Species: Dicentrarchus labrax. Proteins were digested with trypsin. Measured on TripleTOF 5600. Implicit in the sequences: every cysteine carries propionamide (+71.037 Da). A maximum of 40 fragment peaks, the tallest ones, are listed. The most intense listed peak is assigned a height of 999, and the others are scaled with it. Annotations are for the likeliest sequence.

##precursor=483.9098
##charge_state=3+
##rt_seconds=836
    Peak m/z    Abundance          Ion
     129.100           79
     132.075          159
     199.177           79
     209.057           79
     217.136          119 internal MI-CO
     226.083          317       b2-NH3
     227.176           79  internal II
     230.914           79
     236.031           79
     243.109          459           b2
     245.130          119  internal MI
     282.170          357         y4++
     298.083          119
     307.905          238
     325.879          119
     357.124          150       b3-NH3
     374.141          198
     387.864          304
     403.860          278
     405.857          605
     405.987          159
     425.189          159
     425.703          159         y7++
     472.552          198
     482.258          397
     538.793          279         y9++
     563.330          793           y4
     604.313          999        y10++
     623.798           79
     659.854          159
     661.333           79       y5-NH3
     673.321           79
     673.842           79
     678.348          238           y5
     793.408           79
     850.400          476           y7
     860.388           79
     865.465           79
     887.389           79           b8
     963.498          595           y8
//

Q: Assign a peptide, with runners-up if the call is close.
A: NQMIIGDDPKYR
Estimated confidence: 99%